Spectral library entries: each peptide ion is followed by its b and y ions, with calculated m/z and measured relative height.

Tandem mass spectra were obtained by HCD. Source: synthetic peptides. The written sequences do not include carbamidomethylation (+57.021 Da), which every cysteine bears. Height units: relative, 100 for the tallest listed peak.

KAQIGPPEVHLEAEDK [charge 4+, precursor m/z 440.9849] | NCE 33
110.071(27) "Imm-H"
147.113(39) "y1"
164.603(3) "b3++"
200.139(11) "b2"
249.655(8) "b5++"
262.140(49) "y2"
298.182(1) "b6++"
328.198(82) "b3"
389.528(2) "y10+++"
391.182(4) "y3"
411.229(1) "b8++"
421.206(20) "y7++"
421.879(11) "y11+++"
441.282(36) "b4"
462.219(22) "y4"
470.740(16) "y8++"
498.303(86) "b5"
535.262(7) "y9++"
583.788(100) "y10++"
591.262(24) "y5"
595.356(2) "b6"
632.314(29) "y11++"
660.825(3) "y12++"
704.346(33) "y6"
841.405(35) "y7"
940.473(19) "y8"
1069.516(9) "y9"
1166.569(9) "y10"

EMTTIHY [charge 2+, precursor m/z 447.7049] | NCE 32
182.081(9) "y1"
261.090(3) "b2"
317.663(2) "y5++"
319.140(100) "y2"
432.224(21) "y3"
533.272(23) "y4"
634.320(30) "y5"
765.360(2) "y6"

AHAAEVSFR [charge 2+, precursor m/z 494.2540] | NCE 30
175.119(5) "y1"
209.103(77) "b2"
280.140(21) "b3"
322.187(1) "y2"
351.178(3) "b4"
409.219(3) "y3"
458.735(33) "y8++"
480.220(2) "b5"
508.288(10) "y4"
637.330(10) "y5"
708.367(39) "y6"
779.405(100) "y7"

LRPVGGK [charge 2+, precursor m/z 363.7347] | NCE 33
147.113(82) "y1"
204.134(44) "y2"
229.142(2) "y5++"
261.156(72) "y3"
262.171(7) "b5++"
270.192(82) "b2"
307.193(5) "y6++"
360.224(14) "y4"
367.245(4) "b3"
457.277(61) "y5"
466.314(32) "b4"
523.335(61) "b5"
580.357(100) "b6"
613.378(23) "y6"

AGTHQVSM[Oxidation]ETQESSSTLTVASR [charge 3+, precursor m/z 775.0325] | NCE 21
262.151(20) "y2"
333.188(40) "y3"
432.257(20) "y4"
529.732(20) "b10++"
533.304(80) "y5"
593.761(40) "b11++"
646.388(40) "y6"
658.283(100) "b12++"
701.799(40) "b13++"
747.436(40) "y7"
834.468(60) "y8"
921.500(60) "y9"
1008.532(60) "y10"
1137.575(40) "y11"

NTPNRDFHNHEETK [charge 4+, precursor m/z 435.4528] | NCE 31
147.113(23) "y1"
216.098(19) "b2"
248.160(52) "y2"
322.156(6) "y5++"
347.830(17) "y8+++"
377.203(5) "y3"
379.177(9) "y6++"
427.194(17) "b4"
447.707(13) "y7++"
476.220(13) "y11+++"
506.246(17) "y4"
508.571(100) "y12+++"
521.241(32) "y8++"
531.566(5) "b13+++"
542.254(14) "y13+++"
643.305(13) "y5"
698.322(8) "b6"
757.348(16) "y6"

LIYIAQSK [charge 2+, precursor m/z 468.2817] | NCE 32
147.113(3) "y1"
227.175(29) "b2"
234.145(17) "y2"
355.198(2) "y6++"
362.203(13) "y3"
390.239(5) "b3"
433.241(56) "y4"
546.325(26) "y5"
709.388(100) "y6"
822.472(8) "y7"